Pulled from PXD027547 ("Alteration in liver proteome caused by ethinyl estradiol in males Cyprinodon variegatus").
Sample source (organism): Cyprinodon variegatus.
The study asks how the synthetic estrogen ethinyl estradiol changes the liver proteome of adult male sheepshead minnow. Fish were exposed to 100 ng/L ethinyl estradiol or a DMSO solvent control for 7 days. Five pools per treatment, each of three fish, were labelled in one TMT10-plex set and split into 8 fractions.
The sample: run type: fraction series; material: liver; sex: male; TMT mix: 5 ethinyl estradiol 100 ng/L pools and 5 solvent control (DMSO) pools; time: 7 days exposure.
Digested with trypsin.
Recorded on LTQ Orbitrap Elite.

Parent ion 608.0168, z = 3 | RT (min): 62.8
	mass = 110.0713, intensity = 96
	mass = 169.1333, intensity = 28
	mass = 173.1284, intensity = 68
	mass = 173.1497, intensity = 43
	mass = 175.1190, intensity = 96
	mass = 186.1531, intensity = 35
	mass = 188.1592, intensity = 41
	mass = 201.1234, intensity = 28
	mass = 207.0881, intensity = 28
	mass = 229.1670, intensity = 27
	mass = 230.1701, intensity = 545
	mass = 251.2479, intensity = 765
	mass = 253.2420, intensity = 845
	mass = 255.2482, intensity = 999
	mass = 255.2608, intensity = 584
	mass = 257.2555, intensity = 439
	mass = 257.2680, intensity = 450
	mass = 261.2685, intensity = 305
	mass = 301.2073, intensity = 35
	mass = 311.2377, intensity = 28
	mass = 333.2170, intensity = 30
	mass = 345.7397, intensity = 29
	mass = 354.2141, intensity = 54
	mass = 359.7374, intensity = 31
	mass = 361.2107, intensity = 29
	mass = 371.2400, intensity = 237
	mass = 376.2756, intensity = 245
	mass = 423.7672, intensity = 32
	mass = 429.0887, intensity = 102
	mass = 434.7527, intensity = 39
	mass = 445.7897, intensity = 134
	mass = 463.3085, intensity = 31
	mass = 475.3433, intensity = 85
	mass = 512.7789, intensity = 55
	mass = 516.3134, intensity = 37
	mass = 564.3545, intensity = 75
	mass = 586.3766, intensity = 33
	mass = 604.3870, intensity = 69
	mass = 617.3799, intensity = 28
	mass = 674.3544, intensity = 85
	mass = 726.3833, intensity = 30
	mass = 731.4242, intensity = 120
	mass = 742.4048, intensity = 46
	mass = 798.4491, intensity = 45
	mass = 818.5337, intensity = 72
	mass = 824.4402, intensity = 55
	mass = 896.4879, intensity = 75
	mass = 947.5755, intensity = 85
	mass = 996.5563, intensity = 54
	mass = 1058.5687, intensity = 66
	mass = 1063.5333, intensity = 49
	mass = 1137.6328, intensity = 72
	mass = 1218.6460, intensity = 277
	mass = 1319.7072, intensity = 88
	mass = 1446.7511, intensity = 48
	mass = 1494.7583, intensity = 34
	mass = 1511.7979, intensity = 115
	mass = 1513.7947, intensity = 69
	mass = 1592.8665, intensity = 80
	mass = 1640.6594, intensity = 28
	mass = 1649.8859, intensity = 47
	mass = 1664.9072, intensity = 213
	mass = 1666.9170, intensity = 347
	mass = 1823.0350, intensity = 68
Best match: [TMT6plex]-MK[TMT6plex]QEQDEVK[TMT6plex]
Estimated confidence: high, 90%
Explained intensity: 18% | Cleavages seen: 6 of 8 | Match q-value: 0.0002 | Neutral mass: 1821.029 Da | Order not fixed by the main ion series: E4-D6
Peak identities:
230.17 cleaved tag
333.22 a1
359.74 b2^2+
361.21 b1
376.28 y1
423.77 b3^2+
475.34 y2
586.38 y3-H2O
604.39 y3
674.35 b7^2+
731.42 y8^2+
818.53 a3
1218.65 b6